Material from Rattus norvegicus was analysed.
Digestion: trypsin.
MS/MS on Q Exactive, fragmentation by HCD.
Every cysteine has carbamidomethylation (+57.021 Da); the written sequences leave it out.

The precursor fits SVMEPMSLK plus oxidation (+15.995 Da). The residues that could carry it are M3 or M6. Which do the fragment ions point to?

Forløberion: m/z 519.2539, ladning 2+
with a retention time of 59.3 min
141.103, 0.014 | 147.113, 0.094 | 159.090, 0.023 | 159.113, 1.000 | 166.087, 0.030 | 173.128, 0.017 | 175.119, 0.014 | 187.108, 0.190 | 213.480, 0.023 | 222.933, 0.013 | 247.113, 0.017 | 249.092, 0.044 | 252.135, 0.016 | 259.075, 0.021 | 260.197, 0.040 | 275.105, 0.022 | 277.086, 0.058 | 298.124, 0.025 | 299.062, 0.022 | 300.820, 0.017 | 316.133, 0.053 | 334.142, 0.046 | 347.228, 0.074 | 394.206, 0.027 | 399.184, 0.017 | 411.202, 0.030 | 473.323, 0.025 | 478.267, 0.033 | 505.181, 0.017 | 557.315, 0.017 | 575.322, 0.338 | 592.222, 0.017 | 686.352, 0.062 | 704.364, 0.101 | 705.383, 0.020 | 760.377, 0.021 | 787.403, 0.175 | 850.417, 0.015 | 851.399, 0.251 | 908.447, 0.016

The modification sits at M3, so the peptide is SVM[Oxidation]EPMSLK. Localization to M3 is in line with b3 at 334.142, y5 at 575.322 and y6 at 704.364; localization to M6 is not.

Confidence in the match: 99%
Identified fragments:
147.113,y1
159.113,a2
187.108,b2
249.092,int M[Oxidation]E-CO
259.075,int M[Oxidation]E-H2O
260.197,y2
277.086,int M[Oxidation]E
316.133,b3-H2O
334.142,b3
347.228,y3
399.184,b4-CH4SO
478.267,y4
505.181,int M[Oxidation]EPM
557.315,y5-H2O
575.322,y5
686.352,y6-H2O
704.364,y6
787.403,y7-CH4SO
851.399,y7